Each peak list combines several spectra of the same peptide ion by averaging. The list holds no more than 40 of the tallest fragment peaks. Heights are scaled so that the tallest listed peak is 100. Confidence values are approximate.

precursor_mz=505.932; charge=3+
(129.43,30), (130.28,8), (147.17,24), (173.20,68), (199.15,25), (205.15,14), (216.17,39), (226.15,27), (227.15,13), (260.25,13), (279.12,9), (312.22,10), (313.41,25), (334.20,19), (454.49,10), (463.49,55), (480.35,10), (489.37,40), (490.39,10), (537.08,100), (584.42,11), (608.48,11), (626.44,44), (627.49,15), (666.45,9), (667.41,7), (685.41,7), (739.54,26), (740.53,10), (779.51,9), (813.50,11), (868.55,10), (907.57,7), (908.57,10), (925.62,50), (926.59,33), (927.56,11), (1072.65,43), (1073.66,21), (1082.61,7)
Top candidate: NESIFGELHTQIK 99%
Mods: none
Matched intensity: 68%
Taxon: Zea mays
Order taken from the database: N1-I4, T10-Q11
Peak annotations: 147.17 is y1 +K; 260.25 is y2 +I; 489.37 is y4 +TQ; 626.44 is y5 +H; 739.54 is y6 +L; 868.55 is y7 +E; 925.62 is y8 +G; 463.49 is y8(2+); 1072.65 is y9 +F; 537.08 is y9(2+); 685.41 is b12(2+); 608.48 is y5-18; 907.57 is y8-18; 908.57 is y8-17; 454.49 is y8-18(2+); 584.42 is y10-18(2+); 226.15 is b2-18; 216.17 is a2; 490.39 is y4+i; 627.49 is y5+i; 740.53 is y6+i; 926.59 is y8+i; 1073.66 is y9+i

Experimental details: Species sampled: Zea mays. Fragmentation was carried out by HCD. Fragment masses are of low resolution, good to about 0.5 m/z.